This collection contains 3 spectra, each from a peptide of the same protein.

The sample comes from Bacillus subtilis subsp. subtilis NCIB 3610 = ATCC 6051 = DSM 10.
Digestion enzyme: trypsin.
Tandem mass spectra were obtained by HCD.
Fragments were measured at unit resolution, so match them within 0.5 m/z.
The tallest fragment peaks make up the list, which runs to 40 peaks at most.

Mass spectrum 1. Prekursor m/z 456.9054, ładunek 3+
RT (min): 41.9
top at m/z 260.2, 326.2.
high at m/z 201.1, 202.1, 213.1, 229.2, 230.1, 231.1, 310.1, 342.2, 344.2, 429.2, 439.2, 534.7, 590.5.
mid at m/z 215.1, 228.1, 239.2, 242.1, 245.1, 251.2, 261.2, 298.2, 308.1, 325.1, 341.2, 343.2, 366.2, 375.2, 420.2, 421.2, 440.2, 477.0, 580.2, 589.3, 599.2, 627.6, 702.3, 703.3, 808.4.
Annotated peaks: 260.2 = y(2)+ +IK, 375.2 = y(3)+ +D, 589.3 = y(5)+ +TI, 702.3 = y(6)+ +L, 420.2 = y(7)++ +H, 477.0 = y(8)++ +L, 534.7 = y(9)++ +D, 599.2 = y(10)++ +E, 627.6 = y(11)++ +G, 325.1 = b(6)-H2O++
Putative IDs:
- DGEDLHLTIDIK, probability 0.99

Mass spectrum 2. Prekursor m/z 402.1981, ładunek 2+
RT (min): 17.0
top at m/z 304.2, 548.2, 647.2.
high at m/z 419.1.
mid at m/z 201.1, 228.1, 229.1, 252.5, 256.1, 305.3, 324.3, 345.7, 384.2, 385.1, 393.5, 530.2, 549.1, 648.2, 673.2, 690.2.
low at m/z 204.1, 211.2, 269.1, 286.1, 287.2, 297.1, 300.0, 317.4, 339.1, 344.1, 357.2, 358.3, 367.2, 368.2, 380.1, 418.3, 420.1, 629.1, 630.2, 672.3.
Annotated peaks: 304.2 = y(2)+ +ER, 419.1 = y(3)+ +D, 548.2 = y(4)+ +E, 647.2 = y(5)+ +V, 324.3 = y(5)++, 256.1 = b(3)+ +GVV, 385.1 = b(4)+ +E, 629.1 = b(6)+ +DE, 286.1 = y(2)-H2O+, 287.2 = y(2)-NH3+, 530.2 = y(4)-H2O+, 367.2 = b(4)-H2O+, 228.1 = a(3)+, 420.1 = y(3)+ isotope, 549.1 = y(4)+ isotope, 648.2 = y(5)+ isotope
Putative IDs:
- GVVEDER, probability 0.99

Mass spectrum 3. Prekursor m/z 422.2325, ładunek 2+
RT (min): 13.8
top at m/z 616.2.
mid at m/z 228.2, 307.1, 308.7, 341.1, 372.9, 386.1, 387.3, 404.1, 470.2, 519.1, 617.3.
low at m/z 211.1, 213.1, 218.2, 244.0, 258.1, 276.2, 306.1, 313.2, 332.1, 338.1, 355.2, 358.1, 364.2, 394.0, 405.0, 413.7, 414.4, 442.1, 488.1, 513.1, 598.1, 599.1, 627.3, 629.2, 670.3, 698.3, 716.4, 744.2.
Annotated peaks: 404.1 = y(3)+ +QEK, 519.1 = y(4)+ +D, 616.2 = y(5)+ +P, 308.7 = y(5)++, 372.9 = y(6)++ +K, 228.2 = b(2)+ +VK, 386.1 = y(3)-H2O+, 387.3 = y(3)-NH3+, 598.1 = y(5)-H2O+, 211.1 = b(2)-NH3+, 307.1 = b(3)-H2O+, 617.3 = y(5)+ isotope
Putative IDs:
- VKPDQEK, probability 0.99

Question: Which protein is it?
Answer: Penicillin-binding protein 3 (pbpC, P42971).

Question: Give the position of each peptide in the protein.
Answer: VKPDQEK (228-234), DGEDLHLTIDIK (327-338), GVVEDER (586-592).

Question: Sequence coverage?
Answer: They account for 26 of the protein's 668 residues (4%).